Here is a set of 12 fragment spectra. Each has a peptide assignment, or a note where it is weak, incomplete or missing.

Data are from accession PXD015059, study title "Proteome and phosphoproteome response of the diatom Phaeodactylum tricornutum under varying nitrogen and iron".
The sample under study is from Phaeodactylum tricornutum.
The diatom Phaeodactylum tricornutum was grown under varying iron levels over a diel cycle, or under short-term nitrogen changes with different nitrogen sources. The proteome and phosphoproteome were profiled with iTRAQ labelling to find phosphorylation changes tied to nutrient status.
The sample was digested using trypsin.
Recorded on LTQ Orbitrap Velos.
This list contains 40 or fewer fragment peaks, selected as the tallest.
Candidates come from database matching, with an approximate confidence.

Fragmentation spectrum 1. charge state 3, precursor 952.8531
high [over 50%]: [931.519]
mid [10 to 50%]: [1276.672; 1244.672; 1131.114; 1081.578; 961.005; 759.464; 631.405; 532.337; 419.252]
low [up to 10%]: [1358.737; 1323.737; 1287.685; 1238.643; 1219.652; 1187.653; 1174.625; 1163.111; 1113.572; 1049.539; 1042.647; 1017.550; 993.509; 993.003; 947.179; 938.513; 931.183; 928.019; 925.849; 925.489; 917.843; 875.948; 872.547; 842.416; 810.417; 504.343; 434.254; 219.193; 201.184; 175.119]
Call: [iTRAQ8plex]-NLVQIGIGGW[Dioxidation]QVPRPAVANM[Oxidation]VER - very low
Fragment annotation:
931.519 p-CH4SO+++
419.252 b1
532.337 b2
631.405 b3
759.464 b4
961.005 y18-CH4SO++
1081.578 y20-CH4SO++
1131.114 y21-CH4SO++
175.119 y1
947.179 p-NH3+++
993.509 y18++ 13C
872.547 b5
1113.572 y20++
1187.653 y22-CH4SO++
1163.111 y21++
993.003 y18++
1049.539 y19++
504.343 a2
1219.652 y22++
1017.550 y19-CH4SO++
1238.643 y11-NH3
842.416 y14-NH3++
1042.647 b7
928.019 b14++

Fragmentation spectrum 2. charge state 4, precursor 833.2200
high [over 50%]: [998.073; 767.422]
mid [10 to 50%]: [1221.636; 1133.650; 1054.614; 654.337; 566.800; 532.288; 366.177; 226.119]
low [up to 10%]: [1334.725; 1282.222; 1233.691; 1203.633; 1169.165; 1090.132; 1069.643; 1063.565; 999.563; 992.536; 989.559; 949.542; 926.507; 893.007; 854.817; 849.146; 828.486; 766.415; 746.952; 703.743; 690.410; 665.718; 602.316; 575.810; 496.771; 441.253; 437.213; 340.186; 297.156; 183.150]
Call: [iTRAQ8plex]-YGEIPQASAIPLEYLALLRPAAEGAAALR as its M+1 isotope - high
Fragment annotation:
998.073 y19++
767.422 b4
654.337 b3
226.119 int. PQ
1054.614 y20++
1221.636 b9
1133.650 y22++
1169.165 y23++
665.718 y19+++
893.007 y17++
854.817 y25+++
297.156 int. PQA
1334.725 b10
828.486 y16++
1090.132 y21++
690.410 y14++
949.542 y18++
926.507 y10
746.952 y15++
992.536 b6
340.186 int. EIP
989.559 y19-NH3++
1203.633 b9-H2O
1063.565 b7

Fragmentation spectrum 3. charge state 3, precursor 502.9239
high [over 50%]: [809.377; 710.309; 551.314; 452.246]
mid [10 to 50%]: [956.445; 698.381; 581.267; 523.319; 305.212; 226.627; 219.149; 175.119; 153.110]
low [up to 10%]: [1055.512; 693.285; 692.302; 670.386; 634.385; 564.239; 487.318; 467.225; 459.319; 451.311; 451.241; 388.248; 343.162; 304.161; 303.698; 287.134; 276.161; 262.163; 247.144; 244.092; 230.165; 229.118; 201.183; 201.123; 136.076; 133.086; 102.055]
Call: [iTRAQ8plex]-M[Oxidation]VFVQ[Deamidated]NYER - very high
Fragment annotation:
452.246 b1
809.377 y6
551.314 b2
710.309 y5
581.267 y4
698.381 b3
175.119 y1
956.445 y7
305.212 whole tag
523.319 a2
219.149 int. VF-CO
692.302 y5-H2O
467.225 y3
136.076 immonium Y
487.318 b2-CH4SO
564.239 y4-NH3
634.385 b3-CH4SO
304.161 y2
247.144 int. VF
229.118 int. VQ[Deamidated]
1055.512 y8
693.285 y5-NH3
102.055 immonium E
670.386 a3
244.092 int. Q[Deamidated]N
287.134 y2-NH3
343.162 int. VQ[Deamidated]N
201.123 int. VQ[Deamidated]-CO

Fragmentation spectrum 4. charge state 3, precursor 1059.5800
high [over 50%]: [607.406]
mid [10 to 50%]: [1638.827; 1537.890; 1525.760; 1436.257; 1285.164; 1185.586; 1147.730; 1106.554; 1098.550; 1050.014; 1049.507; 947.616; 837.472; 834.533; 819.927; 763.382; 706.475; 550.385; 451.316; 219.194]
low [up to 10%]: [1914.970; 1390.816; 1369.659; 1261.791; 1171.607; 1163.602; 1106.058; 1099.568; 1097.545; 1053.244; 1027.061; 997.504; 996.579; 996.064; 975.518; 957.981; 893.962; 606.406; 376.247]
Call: [iTRAQ8plex]-AFSNLC[Carbamidomethyl]TSPSGVLFENSLLQVGVK[iTRAQ8plex] as its M+1 isotope - very high
Fragment annotation:
607.406 y3
706.475 y4
834.533 y5
947.616 y6
1185.586 b8
451.316 y1
1525.760 b12
1098.550 b7
550.385 y2
837.472 b5
1638.827 b13
1147.730 y8
1537.890 y11
1053.244 p-H2O+++
1369.659 b10
997.504 b6
1390.816 y10
996.064 y16++
1914.970 b15
376.247 b1

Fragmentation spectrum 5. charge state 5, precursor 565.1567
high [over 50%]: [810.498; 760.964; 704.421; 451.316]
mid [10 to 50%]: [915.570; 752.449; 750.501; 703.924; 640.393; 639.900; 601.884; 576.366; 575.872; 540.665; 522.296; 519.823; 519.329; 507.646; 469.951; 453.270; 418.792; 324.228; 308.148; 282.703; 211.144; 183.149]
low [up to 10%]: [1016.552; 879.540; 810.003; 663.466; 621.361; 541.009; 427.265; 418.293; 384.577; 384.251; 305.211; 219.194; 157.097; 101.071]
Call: [iTRAQ8plex]-K[iTRAQ8plex]VSNLQ[Deamidated]QLVPLLESVIK[iTRAQ8plex] - low; else [iTRAQ8plex]-K[iTRAQ8plex]VSNLQQ[Deamidated]LVPLLESVIK[iTRAQ8plex] - low; else [iTRAQ8plex]-K[iTRAQ8plex]VSN[Deamidated]LQQLVPLLESVIK[iTRAQ8plex] - very low
Positional isomers that this scan does not fully resolve.
Fragment annotation for the first candidate:
704.421 b7++
451.316 y1
810.498 b9++
760.964 b8++
601.884 y8++
640.393 b6++
282.703 y2++
211.144 int. PL
418.792 b2++
575.872 b5++
453.270 int. PLLE
519.329 b4++
750.501 y4
183.149 int. PL-CO
324.228 int. PLL
915.570 b11++
752.449 b8-NH3++
879.540 y5
305.211 whole tag
101.071 immonium Q
663.466 y3

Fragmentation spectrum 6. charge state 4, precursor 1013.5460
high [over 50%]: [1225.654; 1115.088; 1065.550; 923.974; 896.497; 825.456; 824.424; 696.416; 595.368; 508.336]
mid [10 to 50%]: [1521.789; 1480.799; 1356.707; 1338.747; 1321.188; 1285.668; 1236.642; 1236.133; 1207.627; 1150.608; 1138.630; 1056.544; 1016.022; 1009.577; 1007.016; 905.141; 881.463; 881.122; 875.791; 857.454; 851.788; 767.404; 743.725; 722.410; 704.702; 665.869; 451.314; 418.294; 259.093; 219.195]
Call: [iTRAQ8plex]-GFLETLHDLISDSNPSVVANGVAALSEIAETSGK[iTRAQ8plex] as its M+1 isotope - very high
Fragment annotation:
896.497 y6
923.974 b14++
696.416 y4
1115.088 b18++
508.336 y2
595.368 y3
825.456 y5
1065.550 b17++
1225.654 y9
1056.544 b17-H2O++
1009.577 y7
722.410 b10++
1236.642 b21++ 13C
1150.608 b19++
451.314 y1
1285.668 b22++
1016.022 b16++
1356.707 b24++
1321.188 b23++
1138.630 y8
1007.016 b16-H2O++
1236.133 b21++
1480.799 y12
665.869 b9++
1338.747 y10
1207.627 b20++

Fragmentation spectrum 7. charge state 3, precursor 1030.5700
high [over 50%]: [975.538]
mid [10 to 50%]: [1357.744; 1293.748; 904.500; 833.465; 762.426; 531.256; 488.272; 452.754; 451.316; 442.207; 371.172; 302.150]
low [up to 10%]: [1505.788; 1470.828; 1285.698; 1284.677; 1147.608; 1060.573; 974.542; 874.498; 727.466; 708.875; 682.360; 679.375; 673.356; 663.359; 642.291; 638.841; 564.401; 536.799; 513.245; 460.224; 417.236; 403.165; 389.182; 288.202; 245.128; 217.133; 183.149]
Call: [iTRAQ8plex]-TEGAVAAAPFGSAAILPISWM[Oxidation]YIK[iTRAQ8plex] as its M+1 isotope - very high
Fragment annotation:
975.538 b8
1357.744 y8
904.500 b7
1293.748 y8-CH4SO
451.316 y1
302.150 int. PFG
833.465 b6
531.256 int. PFGSAA
762.426 b5
389.182 int. PFGS
679.375 y8++
564.401 y2
727.466 y3
1147.608 y6
663.359 b4
1505.788 b14
1470.828 y9
874.498 y4
1060.573 y5
245.128 int. PF
217.133 int. PF-CO

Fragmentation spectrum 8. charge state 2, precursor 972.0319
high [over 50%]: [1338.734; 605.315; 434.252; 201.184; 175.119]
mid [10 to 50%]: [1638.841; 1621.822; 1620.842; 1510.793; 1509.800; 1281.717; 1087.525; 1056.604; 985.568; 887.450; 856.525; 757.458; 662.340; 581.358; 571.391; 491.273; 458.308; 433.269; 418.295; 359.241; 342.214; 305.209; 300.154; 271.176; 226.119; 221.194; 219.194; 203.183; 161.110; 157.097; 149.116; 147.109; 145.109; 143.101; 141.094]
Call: [iTRAQ8plex]-Q[Deamidated]GNGPQAEVGELVAIR - moderate; else [iTRAQ8plex]-QGN[Deamidated]GPQAEVGELVAIR - very low
Positional isomers that this scan does not fully resolve.
Fragment annotation for the first candidate:
1338.734 y13
175.119 y1
605.315 b3
434.252 b1
1638.841 b14-NH3
856.525 y8
1510.793 y15 13C
1509.800 y15
571.391 y5
1281.717 y12
757.458 y7
1056.604 y10
985.568 y9
662.340 b4
359.241 y3
1087.525 b8
491.273 b2
300.154 int. AEV
157.097 int. VG
226.119 int. PQ
887.450 b6
458.308 y4
342.214 y3-NH3
271.176 y2-NH3

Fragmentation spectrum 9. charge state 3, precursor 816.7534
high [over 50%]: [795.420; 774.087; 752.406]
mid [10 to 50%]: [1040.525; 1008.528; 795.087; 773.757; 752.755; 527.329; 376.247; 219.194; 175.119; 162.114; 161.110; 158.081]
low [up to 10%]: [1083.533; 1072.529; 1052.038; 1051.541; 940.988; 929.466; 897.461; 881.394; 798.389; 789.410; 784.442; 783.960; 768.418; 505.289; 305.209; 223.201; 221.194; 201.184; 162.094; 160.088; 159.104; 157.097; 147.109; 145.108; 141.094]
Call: [iTRAQ8plex]-AEGGM[Dioxidation]DMSNM[Oxidation]LK[iTRAQ8plex]PALAR - very low; else [iTRAQ8plex]-AEGGMDM[Dioxidation]SNM[Oxidation]LK[iTRAQ8plex]PALAR - very low; else [iTRAQ8plex]-AEGGM[Dioxidation]DM[Oxidation]SNMLK[iTRAQ8plex]PALAR - very low
Positional isomers that this scan does not fully resolve.
Fragment annotation for the first candidate:
795.420 p-CH4SO+++
527.329 y5
376.247 b1
175.119 y1
505.289 b2

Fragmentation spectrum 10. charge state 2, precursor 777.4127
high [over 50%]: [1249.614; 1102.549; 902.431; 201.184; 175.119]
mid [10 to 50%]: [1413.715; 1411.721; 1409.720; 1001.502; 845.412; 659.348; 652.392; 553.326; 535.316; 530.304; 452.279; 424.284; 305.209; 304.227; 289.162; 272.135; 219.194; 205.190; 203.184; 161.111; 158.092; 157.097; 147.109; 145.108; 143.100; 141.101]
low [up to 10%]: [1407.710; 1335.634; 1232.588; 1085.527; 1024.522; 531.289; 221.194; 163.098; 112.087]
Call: [iTRAQ8plex]-FTVGGQ[Deamidated]ELQNR - high
Fragment annotation:
175.119 y1
1102.549 y10
902.431 y8
452.279 b1
1001.502 y9
289.162 y2
424.284 a1
272.135 y2-NH3
530.304 y4
553.326 b2
535.316 b2-H2O
659.348 y5
845.412 y7
158.092 y1-NH3
652.392 b3
157.097 int. VG
112.087 immonium R-NH3
1024.522 b7
1085.527 y10-NH3

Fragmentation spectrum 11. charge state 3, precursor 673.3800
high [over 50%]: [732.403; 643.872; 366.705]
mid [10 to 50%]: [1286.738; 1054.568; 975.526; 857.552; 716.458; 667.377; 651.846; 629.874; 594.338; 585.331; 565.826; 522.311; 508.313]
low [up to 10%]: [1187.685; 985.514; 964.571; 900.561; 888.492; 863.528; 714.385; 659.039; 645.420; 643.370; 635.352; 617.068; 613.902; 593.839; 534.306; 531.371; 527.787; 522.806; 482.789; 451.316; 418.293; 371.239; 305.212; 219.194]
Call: [iTRAQ8plex]-LLGGAFTPS[Dehydrated]GVPTYPVR - very low
Fragment annotation:
732.403 y6
366.705 y6++
667.377 p-H2O+++
1286.738 b11
716.458 b5
651.846 y12++
1054.568 y10
888.492 y8
863.528 b6
527.787 y10++
635.352 y5
964.571 b7
371.239 y3
418.293 b1
645.420 b4
714.385 y6-H2O
1187.685 b10
534.306 y4
305.212 whole tag

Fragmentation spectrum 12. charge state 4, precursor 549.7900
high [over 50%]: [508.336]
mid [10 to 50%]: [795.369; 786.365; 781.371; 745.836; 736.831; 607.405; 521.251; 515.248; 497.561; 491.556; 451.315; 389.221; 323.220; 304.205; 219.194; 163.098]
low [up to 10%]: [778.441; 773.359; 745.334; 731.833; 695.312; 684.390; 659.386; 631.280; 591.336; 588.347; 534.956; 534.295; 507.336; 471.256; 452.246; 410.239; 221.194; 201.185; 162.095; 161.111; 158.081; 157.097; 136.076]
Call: [iTRAQ8plex]-M[Oxidation]C[Trioxidation]GVDHIHAGTVVGK[iTRAQ8plex] - moderate
Fragment annotation:
508.336 y2
745.836 b11++
736.831 b11-H2O++
786.365 b12-H2O++
795.369 b12++
607.405 y3
451.315 y1
497.561 b11+++
304.205 y3++
452.246 b1
157.097 int. GV
695.312 b10++
631.280 b8++